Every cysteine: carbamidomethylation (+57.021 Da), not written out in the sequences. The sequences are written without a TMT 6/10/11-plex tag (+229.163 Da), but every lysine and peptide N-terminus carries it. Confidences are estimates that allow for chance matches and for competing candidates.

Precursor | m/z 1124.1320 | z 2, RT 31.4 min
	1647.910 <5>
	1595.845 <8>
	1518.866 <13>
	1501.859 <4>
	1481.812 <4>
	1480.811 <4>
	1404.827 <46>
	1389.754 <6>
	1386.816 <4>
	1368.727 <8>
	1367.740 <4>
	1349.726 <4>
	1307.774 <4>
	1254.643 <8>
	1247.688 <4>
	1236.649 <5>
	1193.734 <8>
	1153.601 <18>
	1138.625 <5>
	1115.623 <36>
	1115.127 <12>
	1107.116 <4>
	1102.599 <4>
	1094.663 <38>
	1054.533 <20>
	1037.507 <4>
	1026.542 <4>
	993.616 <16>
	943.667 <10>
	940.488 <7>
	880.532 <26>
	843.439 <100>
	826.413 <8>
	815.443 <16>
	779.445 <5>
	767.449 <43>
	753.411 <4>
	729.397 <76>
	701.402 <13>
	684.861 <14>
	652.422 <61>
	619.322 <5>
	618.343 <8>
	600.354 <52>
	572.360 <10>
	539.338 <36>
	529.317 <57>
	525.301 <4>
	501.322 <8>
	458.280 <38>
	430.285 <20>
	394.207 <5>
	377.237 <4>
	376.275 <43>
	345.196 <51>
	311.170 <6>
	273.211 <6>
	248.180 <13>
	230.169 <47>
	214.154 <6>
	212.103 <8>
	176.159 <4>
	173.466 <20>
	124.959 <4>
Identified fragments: 212.103 int NP, 230.169 tag ion, 311.170 int PNV, 345.196 b1, 376.275 y1, 430.285 a2, 458.280 b2, 501.322 a3, 525.301 int PNVTL, 529.317 b3, 539.338 y2, 572.360 a4, 600.354 b4, 652.422 y3, 701.402 a5, 729.397 b5, 767.449 y4, 815.443 a6, 826.413 b6-NH3, 843.439 b6, 880.532 y5, 940.488 b7, 993.616 y6, 1026.542 a8, 1037.507 b8-NH3, 1054.533 b8, 1094.663 y7, 1115.127 prec-H2O 2+, 1115.623 prec-NH3 2+, 1153.601 b9, 1193.734 y8, 1236.649 b10-H2O, 1254.643 b10, 1307.774 y9, 1349.726 b11-H2O, 1367.740 b11, 1386.816 y10-H2O, 1404.827 y10, 1480.811 b12, 1481.812 b12 isotope, 1518.866 y11, 1595.845 b13, 1647.910 y12
Peptide call: DIAAENPNVTLIDLYK (0.99)
Modifications: only the fixed ones
Monoisotopic mass: 2246.2564 Da
Mass error: -3.1 ppm
Backbone bonds with an ion: 15 of 15
Source protein: SGNH hydrolase-type esterase domain-containing protein (CTHT_0024070, G0S548)
Protein's organism: Chaetomium thermophilum
Neutral mass: 2246.249 Da

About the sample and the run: The sample was obtained from Thermochaetoides thermophila. Enzyme: trypsin. MS2 spectra: HCD, acquired on Q Exactive Plus.